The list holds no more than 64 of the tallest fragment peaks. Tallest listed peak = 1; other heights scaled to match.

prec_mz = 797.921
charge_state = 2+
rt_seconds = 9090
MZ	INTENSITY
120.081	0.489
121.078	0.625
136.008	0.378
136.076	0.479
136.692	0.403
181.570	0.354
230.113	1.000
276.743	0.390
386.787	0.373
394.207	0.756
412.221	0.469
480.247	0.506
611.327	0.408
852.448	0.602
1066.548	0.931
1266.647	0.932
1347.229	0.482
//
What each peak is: {"480.247": "y4", "852.448": "y8", "1066.548": "y10", "1266.647": "y12", "230.113": "b3", "412.221": "b5-H2O", "120.081": "immonium F"}
Best hit: AGTVTVDVTSAIGEFK
Probability correct: 0.90
Alternative assignments: none
Modifications: none | Formula: C70H115N17O25 | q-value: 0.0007 | Species: Physcomitrium patens | Precursor neutral mass: 1593.827 Da

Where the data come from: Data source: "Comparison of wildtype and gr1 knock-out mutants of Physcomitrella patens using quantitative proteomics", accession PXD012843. The sample comes from Physcomitrium patens. Sample details: material: protonema; treatment: low light; mixed genotypes: wild type background (plastid roGFP2 sensor line) and gr1 knockout. The proteins underwent trypsin digestion. Spectra were acquired by HCD fragmentation; the instrument was Q Exactive.